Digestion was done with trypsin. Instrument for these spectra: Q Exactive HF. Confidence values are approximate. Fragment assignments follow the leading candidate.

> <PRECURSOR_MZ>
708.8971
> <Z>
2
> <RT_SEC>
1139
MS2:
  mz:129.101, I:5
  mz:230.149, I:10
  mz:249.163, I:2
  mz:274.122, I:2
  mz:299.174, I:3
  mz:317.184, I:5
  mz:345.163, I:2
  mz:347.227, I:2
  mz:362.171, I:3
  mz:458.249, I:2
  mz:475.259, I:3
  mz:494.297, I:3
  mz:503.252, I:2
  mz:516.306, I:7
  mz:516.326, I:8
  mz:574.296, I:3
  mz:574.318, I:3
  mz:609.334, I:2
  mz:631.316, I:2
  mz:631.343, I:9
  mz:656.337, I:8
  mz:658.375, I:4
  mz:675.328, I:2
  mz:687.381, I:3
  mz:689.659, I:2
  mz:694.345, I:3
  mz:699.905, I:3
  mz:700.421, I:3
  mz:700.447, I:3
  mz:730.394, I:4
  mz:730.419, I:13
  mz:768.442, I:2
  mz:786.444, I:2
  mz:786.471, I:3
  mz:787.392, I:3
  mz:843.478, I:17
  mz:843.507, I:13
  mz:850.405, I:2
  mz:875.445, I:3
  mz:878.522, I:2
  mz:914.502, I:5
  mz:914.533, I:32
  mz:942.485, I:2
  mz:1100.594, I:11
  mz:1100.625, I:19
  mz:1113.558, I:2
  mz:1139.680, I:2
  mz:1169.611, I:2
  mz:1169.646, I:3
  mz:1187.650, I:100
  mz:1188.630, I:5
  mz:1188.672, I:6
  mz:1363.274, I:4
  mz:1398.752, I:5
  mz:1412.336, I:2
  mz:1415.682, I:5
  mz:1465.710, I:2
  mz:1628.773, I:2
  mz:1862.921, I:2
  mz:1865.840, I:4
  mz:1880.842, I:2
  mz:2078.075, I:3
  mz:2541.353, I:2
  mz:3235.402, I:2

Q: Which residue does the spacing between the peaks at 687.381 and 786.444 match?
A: A gap of 99.063 fits valine (V), residue mass 99.068.

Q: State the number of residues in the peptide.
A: 12 residues.

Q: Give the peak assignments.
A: b2+ at 230.149 | b3-H2O+ at 299.174 | b3+ at 317.184 | b4+ at 503.252 | y4+ at 516.306 | b5+ at 574.296 | y5+ at 631.343 | y11++ at 658.375 | b6+ at 687.381 | y6+ at 730.419 | b7-H2O+ at 768.442 | b7+ at 786.444 | y7+ at 843.507 | y8+ at 914.533 | y9+ at 1100.625 | y10-H2O+ at 1169.646 | y10+ at 1187.650

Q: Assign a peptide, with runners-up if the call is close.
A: TKSWALVDVLER (high, 99%)

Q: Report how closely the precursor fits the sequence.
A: From the calculated m/z, 708.8959, an error of +1.7 ppm follows.

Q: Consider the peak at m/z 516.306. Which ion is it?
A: It is y4+ at m/z 516.306: the last 4 residues (VLER), charge 1+.

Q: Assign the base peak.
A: At m/z 1187.650: y10+, corresponding to the last 10 residues (SWALVDVLER), charge 1+.

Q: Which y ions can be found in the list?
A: y4, y5, y6, y7, y8, y9, y10 and y11.